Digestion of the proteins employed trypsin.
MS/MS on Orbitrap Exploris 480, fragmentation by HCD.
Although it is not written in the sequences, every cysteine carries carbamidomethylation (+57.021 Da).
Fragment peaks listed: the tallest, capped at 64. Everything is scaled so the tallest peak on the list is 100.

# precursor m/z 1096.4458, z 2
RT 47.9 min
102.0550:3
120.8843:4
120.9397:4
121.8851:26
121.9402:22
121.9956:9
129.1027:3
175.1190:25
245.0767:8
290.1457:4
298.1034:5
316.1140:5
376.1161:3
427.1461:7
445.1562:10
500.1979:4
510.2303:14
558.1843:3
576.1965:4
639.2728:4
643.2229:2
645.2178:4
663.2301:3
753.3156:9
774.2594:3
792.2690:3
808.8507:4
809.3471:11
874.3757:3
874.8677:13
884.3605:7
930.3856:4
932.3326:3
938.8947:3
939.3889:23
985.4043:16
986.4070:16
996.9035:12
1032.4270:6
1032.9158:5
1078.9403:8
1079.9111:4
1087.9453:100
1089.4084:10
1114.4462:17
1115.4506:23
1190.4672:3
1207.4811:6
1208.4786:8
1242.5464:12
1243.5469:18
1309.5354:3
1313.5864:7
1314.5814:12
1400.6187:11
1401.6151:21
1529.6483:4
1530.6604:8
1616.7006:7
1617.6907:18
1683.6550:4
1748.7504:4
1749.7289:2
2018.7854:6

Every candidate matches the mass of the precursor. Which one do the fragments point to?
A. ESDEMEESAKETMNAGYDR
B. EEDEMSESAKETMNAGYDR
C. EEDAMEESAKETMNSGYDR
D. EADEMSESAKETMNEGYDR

Candidate D.

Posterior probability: 99%
Fragment annotation: a1 at 102.0550, y1 at 175.1190, internal-DE at 245.0767, y2 at 290.1457, b3-H2O at 298.1034, b3 at 316.1140, internal-DEM at 376.1161, b4-H2O at 427.1461, b4 at 445.1562, y4 at 510.2303, b5-H2O at 558.1843, b5 at 576.1965, y5 at 639.2728, b6-H2O at 645.2178, b6 at 663.2301, y6 at 753.3156, b7-H2O at 774.2594, b7 at 792.2690, y14^2+ at 808.8507, y15^2+ at 874.3757, y7 at 884.3605, y16-NH3^2+ at 930.3856, b9-H2O at 932.3326, y16^2+ at 938.8947, y8 at 985.4043, y8 13C at 986.4070, y9 at 1114.4462, y9 13C at 1115.4506, b11 at 1207.4811, b11 13C at 1208.4786, y10 at 1242.5464, y10 13C at 1243.5469, y11 at 1313.5864, y12 at 1400.6187, y13 at 1529.6483, y14 at 1616.7006